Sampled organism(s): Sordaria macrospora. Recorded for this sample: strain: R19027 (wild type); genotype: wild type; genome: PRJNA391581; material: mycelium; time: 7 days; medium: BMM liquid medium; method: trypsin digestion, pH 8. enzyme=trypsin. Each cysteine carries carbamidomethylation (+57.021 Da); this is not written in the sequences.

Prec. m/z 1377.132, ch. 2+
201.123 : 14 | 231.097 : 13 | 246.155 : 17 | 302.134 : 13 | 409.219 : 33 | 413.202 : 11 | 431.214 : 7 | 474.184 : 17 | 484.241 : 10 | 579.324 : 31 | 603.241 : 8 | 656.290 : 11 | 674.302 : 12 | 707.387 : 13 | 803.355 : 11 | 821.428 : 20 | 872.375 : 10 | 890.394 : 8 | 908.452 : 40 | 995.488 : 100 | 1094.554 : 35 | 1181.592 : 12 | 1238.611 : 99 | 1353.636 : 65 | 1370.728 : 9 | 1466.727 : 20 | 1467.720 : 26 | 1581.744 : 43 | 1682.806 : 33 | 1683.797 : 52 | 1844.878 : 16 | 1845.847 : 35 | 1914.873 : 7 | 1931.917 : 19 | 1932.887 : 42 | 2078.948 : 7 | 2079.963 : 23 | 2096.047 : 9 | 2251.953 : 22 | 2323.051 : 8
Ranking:
1. TVTEAGDFSYTDLDGSVSSNQGLYAR	secure
Chemical formula: C117H177N31O46
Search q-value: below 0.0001
Protein: Phosphoglucomutase (SMACR_04221, A0A8S8ZTC5)
Precursor neutral mass: 2752.249 Da
Residues whose order the peaks leave open: T1-V2, T3-E4, A5-D7, G22-L23, A25-R26
Ion assignments: y2 +AR = 246.155, y3 +Y = 409.219, y5 +GL = 579.324, y6 +Q = 707.387, y7 +N = 821.428, y8 +S = 908.452, y9 +S = 995.488, y10 +V = 1094.554, y11 +S = 1181.592, y12 +G = 1238.611, y13 +D = 1353.636, y14 +L = 1466.727, y15 +D = 1581.744, y16 +T = 1682.806, y17 +Y = 1845.847, y18 +S = 1932.887, y19 +F = 2079.963, y22 +AGD = 2323.051, b2 +TV = 201.123, b4 +TE = 431.214, b7 +AGD = 674.302, y18-H2O = 1914.873, b4-H2O = 413.202, b5-H2O = 484.241, b7-H2O = 656.290, b8-H2O = 803.355, b9-H2O = 890.394, internal TE = 231.097, internal TEA = 302.134, y14 13C = 1467.720, y16 13C = 1683.797